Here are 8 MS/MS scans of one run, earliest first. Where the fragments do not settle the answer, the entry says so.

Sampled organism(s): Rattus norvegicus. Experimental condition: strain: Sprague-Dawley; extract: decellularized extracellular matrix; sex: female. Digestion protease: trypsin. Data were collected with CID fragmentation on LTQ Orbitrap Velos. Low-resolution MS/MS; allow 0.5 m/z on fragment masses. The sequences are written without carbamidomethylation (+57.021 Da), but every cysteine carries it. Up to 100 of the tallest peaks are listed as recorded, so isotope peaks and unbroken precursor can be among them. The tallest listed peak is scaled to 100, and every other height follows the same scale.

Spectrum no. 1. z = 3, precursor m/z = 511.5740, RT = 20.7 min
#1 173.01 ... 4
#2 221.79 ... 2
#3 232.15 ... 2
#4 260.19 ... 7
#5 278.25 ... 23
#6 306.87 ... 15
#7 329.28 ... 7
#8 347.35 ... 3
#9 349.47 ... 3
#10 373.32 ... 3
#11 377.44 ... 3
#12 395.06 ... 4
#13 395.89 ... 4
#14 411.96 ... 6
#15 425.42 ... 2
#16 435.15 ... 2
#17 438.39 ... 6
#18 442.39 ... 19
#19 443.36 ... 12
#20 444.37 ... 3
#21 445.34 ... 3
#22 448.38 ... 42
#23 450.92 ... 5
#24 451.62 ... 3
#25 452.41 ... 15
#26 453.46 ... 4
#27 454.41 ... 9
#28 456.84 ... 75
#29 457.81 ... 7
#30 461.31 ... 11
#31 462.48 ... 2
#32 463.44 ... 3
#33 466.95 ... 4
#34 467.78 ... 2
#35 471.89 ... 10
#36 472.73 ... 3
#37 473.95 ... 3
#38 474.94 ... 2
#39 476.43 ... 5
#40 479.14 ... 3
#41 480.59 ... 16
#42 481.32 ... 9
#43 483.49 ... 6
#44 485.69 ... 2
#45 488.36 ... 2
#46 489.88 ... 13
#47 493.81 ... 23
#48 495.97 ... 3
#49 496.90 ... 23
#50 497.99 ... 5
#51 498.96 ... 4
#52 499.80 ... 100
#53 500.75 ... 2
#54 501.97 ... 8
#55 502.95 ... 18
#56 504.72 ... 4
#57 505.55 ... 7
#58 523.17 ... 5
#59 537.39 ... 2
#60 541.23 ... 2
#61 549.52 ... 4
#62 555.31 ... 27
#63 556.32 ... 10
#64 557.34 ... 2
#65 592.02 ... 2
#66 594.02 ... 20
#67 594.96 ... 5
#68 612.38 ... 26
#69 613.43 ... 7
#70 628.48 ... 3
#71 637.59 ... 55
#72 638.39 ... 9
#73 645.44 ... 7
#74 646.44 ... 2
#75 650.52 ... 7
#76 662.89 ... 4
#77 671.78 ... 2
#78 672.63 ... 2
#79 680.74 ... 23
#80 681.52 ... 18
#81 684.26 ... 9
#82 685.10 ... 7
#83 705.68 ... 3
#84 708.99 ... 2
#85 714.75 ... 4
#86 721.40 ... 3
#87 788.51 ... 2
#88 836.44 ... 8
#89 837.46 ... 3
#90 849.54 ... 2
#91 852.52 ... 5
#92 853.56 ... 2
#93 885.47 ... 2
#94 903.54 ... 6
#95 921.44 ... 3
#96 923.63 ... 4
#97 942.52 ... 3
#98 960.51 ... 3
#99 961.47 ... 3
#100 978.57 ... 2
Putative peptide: DGSSGHP(ox)GPIGP(ox)P(ox)GPR
Match confidence: likely
Fragment ions: y13++ at 637.59, y14-H2O+++ at 448.38, y5 at 555.31, y6 at 612.38, y14++ at 680.74, y5++ at 278.25, y10++ at 496.90, y12++ or b13-H2O++ at 594.02, y4 at 442.39, y6++ at 306.87, b10-H2O++ at 452.41, b11++ at 489.88, b10++ at 461.31, y5 isotope at 556.32, y14+++ at 454.41, y6 isotope at 613.43, b3 at 260.19, b2 at 173.01, b10 at 921.44, b11 at 978.57, b6 at 541.23, a3 at 232.15

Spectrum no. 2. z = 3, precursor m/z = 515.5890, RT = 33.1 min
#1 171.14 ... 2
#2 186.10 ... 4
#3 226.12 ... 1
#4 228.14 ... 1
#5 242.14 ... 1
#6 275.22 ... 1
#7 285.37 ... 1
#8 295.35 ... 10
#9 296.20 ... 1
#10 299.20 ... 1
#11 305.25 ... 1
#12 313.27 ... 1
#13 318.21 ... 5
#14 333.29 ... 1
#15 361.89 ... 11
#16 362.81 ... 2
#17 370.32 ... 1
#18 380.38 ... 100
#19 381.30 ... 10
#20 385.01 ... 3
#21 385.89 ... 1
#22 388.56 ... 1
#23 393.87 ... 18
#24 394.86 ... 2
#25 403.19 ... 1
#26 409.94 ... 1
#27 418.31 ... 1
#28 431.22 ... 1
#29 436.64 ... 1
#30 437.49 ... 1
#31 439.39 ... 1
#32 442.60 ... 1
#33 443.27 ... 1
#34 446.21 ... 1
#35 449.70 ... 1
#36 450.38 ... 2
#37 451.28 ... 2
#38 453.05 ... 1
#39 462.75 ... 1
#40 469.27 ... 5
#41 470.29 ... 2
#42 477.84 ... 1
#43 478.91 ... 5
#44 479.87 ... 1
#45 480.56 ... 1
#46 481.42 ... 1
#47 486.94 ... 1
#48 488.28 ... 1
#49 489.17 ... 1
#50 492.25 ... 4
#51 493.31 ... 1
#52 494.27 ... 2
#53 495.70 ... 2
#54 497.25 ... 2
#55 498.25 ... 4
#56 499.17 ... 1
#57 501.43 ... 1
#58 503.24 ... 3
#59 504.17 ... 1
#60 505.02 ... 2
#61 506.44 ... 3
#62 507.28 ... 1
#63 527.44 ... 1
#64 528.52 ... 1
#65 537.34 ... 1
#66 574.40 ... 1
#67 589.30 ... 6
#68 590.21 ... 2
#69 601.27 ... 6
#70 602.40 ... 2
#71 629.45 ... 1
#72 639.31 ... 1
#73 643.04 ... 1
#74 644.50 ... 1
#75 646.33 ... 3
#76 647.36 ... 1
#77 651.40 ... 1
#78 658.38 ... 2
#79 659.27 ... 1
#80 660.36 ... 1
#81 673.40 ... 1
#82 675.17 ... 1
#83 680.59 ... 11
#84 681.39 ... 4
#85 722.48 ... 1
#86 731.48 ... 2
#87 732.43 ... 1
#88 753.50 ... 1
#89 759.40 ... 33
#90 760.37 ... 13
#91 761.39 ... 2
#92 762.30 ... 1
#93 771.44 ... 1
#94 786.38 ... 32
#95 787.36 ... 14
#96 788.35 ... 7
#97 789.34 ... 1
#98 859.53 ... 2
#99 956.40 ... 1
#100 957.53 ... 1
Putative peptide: GKP(ox)GM(ox)P(ox)GIP(ox)GPP(ox)GFR
Match confidence: likely
Fragment ions: y7++ at 380.38, y7 at 759.40, b8 at 786.38, b8++ at 393.87, b8 isotope at 787.36, y7 isotope at 760.37, y13++ at 680.59, y5++ at 295.35, y5 at 589.30, b10++ at 478.91, y4 at 492.25, b2 at 186.10, b5 at 503.24, y6 at 646.33, b9++ at 450.38, y5 isotope at 590.21, y4 isotope at 493.31, y6 isotope at 647.36, b5 isotope at 504.17

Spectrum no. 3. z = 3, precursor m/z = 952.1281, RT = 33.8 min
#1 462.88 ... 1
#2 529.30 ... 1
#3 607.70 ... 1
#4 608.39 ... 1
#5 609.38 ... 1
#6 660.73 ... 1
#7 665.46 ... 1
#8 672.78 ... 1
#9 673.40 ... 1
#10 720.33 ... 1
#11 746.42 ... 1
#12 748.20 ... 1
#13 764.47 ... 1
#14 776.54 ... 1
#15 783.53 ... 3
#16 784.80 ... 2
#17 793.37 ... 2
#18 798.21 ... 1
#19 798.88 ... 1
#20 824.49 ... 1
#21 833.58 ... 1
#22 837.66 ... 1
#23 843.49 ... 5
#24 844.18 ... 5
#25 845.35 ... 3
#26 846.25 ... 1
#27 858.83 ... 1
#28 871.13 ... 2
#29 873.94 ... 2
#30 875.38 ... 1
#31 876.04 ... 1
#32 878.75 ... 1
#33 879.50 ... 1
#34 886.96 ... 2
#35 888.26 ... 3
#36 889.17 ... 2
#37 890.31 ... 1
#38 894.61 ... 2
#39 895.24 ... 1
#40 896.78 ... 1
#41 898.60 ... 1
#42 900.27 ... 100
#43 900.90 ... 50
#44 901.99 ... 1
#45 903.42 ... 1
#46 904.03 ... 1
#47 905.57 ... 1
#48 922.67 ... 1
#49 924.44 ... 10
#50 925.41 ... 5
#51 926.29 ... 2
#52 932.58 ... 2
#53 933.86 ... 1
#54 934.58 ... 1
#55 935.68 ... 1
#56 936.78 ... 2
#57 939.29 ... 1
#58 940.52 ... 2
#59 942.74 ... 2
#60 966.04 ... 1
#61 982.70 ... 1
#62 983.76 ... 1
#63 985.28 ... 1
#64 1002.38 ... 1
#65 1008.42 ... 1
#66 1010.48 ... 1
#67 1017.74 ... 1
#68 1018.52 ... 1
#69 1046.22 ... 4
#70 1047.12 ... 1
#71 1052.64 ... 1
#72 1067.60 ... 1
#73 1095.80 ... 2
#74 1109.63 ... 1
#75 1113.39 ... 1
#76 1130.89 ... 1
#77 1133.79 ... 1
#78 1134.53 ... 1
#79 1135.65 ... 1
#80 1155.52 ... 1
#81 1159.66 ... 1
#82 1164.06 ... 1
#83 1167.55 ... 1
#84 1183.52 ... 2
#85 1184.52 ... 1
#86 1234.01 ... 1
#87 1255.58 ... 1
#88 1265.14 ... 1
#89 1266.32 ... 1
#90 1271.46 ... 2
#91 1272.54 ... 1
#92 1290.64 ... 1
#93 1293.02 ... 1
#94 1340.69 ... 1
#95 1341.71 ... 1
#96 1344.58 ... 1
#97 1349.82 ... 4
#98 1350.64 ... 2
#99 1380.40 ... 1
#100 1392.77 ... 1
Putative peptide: GVP(ox)GPP(ox)GAVGPAGKDGEAGAQGAP(ox)GPAGPAGER
Match confidence: unlikely
Alternative assignments: GVP(ox)GPP(ox)GAVGP(ox)AGKDGEAGAQGAPGPAGPAGER, unlikely
Fragment ions (first sequence): y31+++ at 900.27, y10 at 924.44, y29+++ at 843.49, y10 isotope at 925.41, y24++ at 1046.22, y31++ at 1349.82, y18++ at 783.53

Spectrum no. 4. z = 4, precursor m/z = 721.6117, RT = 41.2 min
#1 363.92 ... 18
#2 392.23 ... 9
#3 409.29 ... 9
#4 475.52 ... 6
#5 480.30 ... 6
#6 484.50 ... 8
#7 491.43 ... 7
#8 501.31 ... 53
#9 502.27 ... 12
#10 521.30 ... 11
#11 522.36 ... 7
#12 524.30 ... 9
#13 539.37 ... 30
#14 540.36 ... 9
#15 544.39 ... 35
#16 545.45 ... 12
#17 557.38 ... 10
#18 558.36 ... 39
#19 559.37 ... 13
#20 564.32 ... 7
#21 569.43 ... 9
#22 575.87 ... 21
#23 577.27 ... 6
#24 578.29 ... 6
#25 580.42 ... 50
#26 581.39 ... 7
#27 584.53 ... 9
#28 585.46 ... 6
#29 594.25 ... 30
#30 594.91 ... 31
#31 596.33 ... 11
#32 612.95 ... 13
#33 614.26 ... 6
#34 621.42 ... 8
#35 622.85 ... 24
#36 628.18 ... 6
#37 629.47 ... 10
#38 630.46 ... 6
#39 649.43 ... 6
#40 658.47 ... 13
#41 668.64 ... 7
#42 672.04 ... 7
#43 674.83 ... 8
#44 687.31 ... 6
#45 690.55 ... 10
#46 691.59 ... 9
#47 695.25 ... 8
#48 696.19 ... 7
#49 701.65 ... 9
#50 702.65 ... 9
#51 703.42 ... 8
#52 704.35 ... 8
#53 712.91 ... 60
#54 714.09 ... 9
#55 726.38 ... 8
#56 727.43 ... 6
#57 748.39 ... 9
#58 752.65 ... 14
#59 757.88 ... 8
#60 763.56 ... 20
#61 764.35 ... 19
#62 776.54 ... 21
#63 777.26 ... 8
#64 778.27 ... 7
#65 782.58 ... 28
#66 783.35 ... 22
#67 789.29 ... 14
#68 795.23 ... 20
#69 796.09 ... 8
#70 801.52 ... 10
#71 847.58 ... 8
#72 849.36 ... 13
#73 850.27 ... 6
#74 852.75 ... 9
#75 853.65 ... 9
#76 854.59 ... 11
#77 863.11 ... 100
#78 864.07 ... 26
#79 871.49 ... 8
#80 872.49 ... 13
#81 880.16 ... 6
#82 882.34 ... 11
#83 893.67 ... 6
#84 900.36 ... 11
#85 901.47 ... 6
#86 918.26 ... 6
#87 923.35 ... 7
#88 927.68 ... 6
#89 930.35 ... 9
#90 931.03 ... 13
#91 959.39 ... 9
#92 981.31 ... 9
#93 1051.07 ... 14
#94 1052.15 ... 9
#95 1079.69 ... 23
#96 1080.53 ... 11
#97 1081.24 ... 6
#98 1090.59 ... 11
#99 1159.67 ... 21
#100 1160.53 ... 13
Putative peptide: GLTGPIGPPGP(ox)AGAP(ox)GDKGETGPSGPAGPTGAR
Match confidence: unlikely
Alternative assignments: GLTGPIGPP(ox)GPAGAP(ox)GDKGETGPSGPAGPTGAR, unlikely
Fragment ions (first sequence): y19++ at 863.11, y5 at 501.31, b14++ at 580.42, y6 at 558.36, b6 at 539.37, b25++ at 1079.69, b14 at 1159.67, y8++ at 363.92, b24++ at 1051.07, b14 isotope at 1160.53, y6 isotope at 559.37, y5 isotope at 502.27, b7 at 596.33, b6-H2O at 521.30, y7 at 629.47, b10 at 847.58, y8 at 726.38, b20++ at 880.16, b7-H2O at 578.29

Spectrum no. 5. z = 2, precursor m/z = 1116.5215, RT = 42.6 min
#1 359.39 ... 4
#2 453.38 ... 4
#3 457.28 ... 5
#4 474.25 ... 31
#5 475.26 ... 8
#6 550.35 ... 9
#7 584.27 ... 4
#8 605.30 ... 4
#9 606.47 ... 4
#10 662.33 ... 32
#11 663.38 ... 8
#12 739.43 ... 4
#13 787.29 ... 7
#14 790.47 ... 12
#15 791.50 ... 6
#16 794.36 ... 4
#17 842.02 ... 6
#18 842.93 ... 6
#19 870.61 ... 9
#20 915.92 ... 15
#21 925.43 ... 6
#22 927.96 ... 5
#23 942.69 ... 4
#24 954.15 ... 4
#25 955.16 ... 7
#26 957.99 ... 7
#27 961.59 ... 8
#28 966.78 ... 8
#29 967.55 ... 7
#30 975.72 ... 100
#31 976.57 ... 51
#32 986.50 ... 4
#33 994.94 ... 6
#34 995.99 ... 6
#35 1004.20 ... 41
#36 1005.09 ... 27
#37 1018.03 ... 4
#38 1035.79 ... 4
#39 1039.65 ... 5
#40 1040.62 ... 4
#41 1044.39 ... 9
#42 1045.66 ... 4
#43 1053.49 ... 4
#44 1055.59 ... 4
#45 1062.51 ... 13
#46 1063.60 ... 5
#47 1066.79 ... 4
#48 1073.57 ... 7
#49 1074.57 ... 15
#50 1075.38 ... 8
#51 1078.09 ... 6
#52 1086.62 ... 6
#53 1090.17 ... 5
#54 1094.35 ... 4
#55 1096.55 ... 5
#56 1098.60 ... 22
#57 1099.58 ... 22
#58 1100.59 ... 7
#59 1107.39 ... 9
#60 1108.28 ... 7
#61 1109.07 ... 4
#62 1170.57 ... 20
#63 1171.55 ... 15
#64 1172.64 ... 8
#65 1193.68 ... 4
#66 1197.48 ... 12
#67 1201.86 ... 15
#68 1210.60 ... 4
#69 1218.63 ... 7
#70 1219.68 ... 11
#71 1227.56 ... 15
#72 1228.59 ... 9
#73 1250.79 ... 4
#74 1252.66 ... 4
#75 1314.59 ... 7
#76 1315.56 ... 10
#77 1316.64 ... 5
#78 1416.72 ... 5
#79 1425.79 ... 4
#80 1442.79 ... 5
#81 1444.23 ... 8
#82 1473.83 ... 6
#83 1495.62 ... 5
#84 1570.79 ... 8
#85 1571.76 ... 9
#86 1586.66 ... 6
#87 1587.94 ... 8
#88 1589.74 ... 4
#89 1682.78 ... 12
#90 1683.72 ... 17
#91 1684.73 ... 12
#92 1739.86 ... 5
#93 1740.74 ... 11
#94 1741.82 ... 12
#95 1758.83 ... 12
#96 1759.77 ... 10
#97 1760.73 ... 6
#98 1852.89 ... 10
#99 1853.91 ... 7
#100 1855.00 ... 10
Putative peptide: GPAGPP(ox)GPP(ox)GTSGPP(ox)GLQGMP(ox)GER
Match confidence: possible
Alternative assignments: GPAGPP(ox)GP(ox)PGTSGPP(ox)GLQGMP(ox)GER, unlikely
Fragment ions (first sequence): y20++ at 975.72, y21++ at 1004.20, y6 at 662.33, y4 at 474.25, y11 at 1170.57, y11 isotope at 1171.55, y12 at 1227.56, b13 at 1062.51, y17 at 1682.78, y7 at 790.47, b20 at 1758.83, b20-H2O at 1740.74, y19 at 1852.89, b20 isotope at 1759.77, b7 at 550.35, parent-H2O++ at 1107.39, b18 isotope at 1571.76, y12 isotope at 1228.59, b13-H2O at 1044.39, y18++ at 870.61, y6 isotope at 663.38, b18 at 1570.79, y10 at 1073.57, y13 at 1314.59, y7 isotope at 791.50, y17++ at 842.02, y22++ at 1039.65, b13 isotope at 1063.60, y18 at 1739.86, b17 at 1442.79, y4-NH3 at 457.28, y5 at 605.30, y10-H2O at 1055.59, y12-NH3 at 1210.60

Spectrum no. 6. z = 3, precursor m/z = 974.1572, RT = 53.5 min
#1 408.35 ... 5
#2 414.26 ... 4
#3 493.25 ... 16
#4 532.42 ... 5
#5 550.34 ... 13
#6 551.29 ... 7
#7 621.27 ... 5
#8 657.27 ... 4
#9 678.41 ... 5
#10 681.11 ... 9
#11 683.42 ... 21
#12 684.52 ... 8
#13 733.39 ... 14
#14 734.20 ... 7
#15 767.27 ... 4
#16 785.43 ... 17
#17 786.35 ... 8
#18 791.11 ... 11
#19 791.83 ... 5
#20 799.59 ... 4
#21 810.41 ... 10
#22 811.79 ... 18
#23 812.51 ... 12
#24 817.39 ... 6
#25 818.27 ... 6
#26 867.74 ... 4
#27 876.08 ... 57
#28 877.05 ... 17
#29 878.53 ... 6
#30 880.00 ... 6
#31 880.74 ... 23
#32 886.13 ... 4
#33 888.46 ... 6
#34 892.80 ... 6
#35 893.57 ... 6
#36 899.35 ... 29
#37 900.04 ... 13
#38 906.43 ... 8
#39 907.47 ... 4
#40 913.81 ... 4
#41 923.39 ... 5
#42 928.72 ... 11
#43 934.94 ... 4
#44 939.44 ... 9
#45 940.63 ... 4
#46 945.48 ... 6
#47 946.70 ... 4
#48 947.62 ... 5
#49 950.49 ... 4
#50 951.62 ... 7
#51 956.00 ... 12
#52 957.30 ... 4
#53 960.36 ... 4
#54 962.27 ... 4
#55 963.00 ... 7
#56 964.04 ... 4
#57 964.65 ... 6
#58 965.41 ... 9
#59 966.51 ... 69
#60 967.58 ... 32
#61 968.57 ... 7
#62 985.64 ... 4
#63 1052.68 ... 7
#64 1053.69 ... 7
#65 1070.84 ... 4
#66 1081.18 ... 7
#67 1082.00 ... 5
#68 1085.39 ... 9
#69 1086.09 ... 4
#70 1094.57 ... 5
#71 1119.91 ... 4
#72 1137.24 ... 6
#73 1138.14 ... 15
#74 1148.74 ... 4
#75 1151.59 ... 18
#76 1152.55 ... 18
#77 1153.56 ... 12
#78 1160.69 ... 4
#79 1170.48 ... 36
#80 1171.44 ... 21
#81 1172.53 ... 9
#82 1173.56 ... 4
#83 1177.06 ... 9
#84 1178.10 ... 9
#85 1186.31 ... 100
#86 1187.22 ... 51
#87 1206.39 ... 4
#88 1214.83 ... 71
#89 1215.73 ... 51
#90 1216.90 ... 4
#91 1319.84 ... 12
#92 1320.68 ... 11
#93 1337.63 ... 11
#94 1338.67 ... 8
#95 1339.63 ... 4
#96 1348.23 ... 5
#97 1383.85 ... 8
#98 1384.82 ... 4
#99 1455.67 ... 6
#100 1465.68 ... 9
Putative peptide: GPAGPIGPP(ox)GPAGQP(ox)GDKGEGGAP(ox)GLP(ox)GIAGPR
Match confidence: likely
Fragment ions: y26++ at 1186.31, y27++ at 1214.83, y10 at 966.51, y19++ at 876.08, b14 at 1170.48, y10 isotope at 967.58, y30+++ at 899.35, b14 isotope at 1171.44, y7 at 683.42, b19-H2O++ at 811.79, b14-H2O at 1152.55, y13 at 1151.59, b6 at 493.25, y16++ at 733.39, b7 at 550.34, y29++ at 1319.84, y17++ or y26+++ at 791.11, y15 at 1337.63, y18-H2O++ or y27+++ at 810.41, y26-H2O++ at 1177.06, y16 at 1465.68, y7 isotope at 684.52, y15 isotope at 1338.67, y31++ at 1383.85, y23++ at 1052.68, y24++ at 1081.18, b10 at 817.39, b17 at 1455.67, y30++ at 1348.23, y12 at 1094.57

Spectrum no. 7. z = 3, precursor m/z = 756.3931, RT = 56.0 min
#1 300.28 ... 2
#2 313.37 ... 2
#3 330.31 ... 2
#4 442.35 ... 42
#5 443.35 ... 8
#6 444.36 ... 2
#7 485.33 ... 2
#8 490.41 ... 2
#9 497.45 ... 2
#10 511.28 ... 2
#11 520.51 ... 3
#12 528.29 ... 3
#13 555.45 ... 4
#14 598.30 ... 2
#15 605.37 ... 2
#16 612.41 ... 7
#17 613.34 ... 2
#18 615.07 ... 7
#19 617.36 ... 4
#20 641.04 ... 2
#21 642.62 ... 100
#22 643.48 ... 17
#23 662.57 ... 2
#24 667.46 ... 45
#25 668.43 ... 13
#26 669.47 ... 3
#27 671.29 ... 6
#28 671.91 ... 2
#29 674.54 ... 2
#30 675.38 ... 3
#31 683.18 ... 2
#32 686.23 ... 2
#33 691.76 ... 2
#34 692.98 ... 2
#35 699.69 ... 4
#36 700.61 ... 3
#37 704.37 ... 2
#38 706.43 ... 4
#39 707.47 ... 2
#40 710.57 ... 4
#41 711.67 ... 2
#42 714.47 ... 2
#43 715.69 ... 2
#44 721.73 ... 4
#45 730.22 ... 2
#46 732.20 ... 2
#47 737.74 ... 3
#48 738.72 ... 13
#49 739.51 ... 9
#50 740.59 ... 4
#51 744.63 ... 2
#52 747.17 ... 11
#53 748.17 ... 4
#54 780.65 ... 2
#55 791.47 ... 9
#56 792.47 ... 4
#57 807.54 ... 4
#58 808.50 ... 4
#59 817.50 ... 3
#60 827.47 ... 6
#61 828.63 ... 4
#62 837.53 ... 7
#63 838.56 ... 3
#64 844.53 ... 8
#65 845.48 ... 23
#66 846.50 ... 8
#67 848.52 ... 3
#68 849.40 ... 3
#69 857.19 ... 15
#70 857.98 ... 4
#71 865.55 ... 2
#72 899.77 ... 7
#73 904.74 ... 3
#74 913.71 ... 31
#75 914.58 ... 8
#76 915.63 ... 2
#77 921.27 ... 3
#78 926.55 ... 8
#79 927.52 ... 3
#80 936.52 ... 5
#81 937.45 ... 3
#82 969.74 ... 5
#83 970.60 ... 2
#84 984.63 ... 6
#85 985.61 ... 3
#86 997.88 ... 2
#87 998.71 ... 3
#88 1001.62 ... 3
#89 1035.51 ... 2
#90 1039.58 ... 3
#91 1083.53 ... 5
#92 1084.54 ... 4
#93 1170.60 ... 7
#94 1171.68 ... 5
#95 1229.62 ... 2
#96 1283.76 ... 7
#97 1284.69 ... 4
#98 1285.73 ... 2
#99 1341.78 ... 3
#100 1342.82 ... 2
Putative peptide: GSQGPPGPIGPP(ox)GLIGEQGIP(ox)GPR
Match confidence: unlikely
Fragment ions: y4 at 442.35, b20++ at 913.71, b19++ at 857.19, y15++ at 738.72, b9 at 791.47, y9 at 926.55, y4 isotope at 443.35, y6 at 612.41, y14++ at 710.57, b9 isotope at 792.47, y5 at 555.45, b10 at 848.52, b15 at 1341.78, y10 at 1039.58, y6 isotope at 613.34, b4 at 330.31, b15 isotope at 1342.82

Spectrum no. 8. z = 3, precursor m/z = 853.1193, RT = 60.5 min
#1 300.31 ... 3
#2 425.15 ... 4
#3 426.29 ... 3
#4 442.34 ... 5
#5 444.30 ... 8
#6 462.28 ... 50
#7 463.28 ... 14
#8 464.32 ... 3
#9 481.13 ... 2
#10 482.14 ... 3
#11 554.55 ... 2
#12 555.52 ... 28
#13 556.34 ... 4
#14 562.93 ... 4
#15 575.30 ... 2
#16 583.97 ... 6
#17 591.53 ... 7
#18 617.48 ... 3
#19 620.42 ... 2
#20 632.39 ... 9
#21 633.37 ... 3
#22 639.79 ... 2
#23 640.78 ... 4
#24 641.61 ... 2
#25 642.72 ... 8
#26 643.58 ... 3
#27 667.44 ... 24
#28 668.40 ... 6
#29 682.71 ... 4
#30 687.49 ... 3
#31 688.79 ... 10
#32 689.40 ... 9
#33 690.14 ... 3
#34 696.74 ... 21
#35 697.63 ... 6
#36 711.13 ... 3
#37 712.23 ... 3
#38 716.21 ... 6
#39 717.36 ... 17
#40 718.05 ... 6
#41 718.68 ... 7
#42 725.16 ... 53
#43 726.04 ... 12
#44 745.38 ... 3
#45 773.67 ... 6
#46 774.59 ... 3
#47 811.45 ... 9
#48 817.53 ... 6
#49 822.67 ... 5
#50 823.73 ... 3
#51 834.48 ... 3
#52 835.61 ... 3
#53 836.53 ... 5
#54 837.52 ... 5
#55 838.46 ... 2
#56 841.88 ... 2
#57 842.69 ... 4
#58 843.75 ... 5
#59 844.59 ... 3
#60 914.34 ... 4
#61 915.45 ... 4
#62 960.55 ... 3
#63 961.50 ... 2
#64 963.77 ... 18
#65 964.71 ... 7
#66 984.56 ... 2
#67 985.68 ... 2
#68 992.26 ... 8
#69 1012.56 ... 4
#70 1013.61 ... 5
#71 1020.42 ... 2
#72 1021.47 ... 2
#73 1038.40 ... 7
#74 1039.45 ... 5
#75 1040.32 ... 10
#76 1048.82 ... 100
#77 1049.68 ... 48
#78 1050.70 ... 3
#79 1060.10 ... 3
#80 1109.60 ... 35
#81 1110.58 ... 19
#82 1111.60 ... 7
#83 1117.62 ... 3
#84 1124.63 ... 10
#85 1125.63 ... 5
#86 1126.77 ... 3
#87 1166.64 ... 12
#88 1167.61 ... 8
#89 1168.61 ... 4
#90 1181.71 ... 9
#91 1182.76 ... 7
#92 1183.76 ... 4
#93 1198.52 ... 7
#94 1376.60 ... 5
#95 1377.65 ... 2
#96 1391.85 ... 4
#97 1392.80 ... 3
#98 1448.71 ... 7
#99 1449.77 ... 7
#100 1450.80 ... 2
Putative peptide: GHPGP(ox)LGPQGPIGPLGPP(ox)GP(ox)IGIP(ox)GEK
Match confidence: possible
Alternative assignments: GHP(ox)GPLGPQGPIGPLGP(ox)P(ox)GP(ox)IGIPGEK, unlikely
Fragment ions (first sequence): y22++ at 1048.82, b16++ at 725.16, b5 at 462.28, y11 at 1109.60, y11++ at 555.52, b15++ at 696.74, y11 isotope at 1110.58, y20++ at 963.77, y15++ at 717.36, b5 isotope at 463.28, y12 at 1166.64, b12 at 1124.63, y14++ at 688.79, b13 at 1181.71, b7 at 632.39, y12 isotope at 1167.61, b13 isotope at 1182.76, b16 isotope at 1449.77, b16 at 1448.71, y17++ at 822.67, b12 isotope at 1125.63, b15 at 1391.85, y10 at 1012.56, b7 isotope at 633.37, b15 isotope at 1392.80, b6 at 575.30